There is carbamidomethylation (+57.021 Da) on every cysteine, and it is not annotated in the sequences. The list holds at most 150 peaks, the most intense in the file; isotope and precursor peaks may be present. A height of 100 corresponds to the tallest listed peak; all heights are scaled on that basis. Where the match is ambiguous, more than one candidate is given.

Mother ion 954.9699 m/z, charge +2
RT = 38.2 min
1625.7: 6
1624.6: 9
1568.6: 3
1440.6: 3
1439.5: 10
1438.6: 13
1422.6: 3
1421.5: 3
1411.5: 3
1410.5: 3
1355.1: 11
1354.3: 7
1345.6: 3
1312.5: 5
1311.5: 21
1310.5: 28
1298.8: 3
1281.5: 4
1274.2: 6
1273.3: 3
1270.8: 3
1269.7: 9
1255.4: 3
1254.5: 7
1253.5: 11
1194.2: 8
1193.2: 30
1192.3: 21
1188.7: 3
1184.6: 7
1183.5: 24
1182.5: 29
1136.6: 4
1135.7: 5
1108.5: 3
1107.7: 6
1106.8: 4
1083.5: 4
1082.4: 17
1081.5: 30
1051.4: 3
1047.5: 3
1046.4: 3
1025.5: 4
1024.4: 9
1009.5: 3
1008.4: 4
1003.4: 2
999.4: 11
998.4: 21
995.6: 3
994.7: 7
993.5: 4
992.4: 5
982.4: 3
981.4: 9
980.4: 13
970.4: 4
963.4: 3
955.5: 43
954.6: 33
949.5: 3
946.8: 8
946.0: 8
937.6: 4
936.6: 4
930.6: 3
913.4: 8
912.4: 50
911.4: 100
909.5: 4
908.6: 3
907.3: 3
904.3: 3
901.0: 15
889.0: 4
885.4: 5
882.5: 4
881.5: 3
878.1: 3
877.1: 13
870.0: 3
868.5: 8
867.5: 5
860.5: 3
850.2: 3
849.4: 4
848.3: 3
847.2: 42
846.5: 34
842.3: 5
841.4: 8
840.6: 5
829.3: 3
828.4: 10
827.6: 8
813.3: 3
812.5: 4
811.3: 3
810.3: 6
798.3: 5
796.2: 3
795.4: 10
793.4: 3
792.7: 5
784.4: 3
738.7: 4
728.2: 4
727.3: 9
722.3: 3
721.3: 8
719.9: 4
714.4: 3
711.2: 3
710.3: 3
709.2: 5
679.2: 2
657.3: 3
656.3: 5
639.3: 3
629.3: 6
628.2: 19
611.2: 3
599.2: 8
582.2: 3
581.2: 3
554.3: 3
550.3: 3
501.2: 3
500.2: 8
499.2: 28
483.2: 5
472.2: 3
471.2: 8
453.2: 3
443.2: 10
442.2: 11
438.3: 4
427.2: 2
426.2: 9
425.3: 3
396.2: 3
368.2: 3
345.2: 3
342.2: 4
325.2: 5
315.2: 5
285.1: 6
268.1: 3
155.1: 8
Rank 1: GVQGEQGATGLP[Oxidation]GIEGPP[Oxidation]GR (likely)
Neutral mass: 1907.925 Da
Matched peaks:
345.2  y3
442.2  y4
499.2  y5
628.2  y6
798.3  y8
911.4  y9
1024.4  y10
1081.5  y11
1182.5  y12
1253.5  y13
1310.5  y14
1438.6  y15
1624.6  y17
877.1  y18++
285.1  b3
342.2  b4
471.2  b5
599.2  b6
656.3  b7
727.3  b8
828.4  b9
885.4  b10
998.4  b11
1281.5  b14
1410.5  b15
611.2  y6-NH3
268.1  b3-NH3
453.2  b5-H2O
581.2  b6-H2O
582.2  b6-NH3
709.2  b8-H2O
810.3  b9-H2O
980.4  b11-H2O
970.4  a11
946.0  precursor-H2O++
472.2  b5 M+1
500.2  y5 M+1
629.3  y6 M+1
728.2  b8 M+1
829.3  b9 M+1
912.4  y9 M+1
999.4  b11 M+1
1025.5  y10 M+1
1082.4  y11 M+1
1183.5  y12 M+1
1254.5  y13 M+1
1311.5  y14 M+1
1411.5  b15 M+1
1439.5  y15 M+1
1625.7  y17 M+1

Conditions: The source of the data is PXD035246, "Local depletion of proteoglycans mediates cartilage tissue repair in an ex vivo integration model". The sample was obtained from Sus scrofa domesticus. The sample: material: articular cartilage explant; medium: SILAC DMEM with 10% dialyzed FBS, heavy arginine and lysine. The digestion used trypsin. Fragmentation: HCD; instrument: Orbitrap Fusion Lumos. MS2 resolution: low (0.5 m/z tolerance).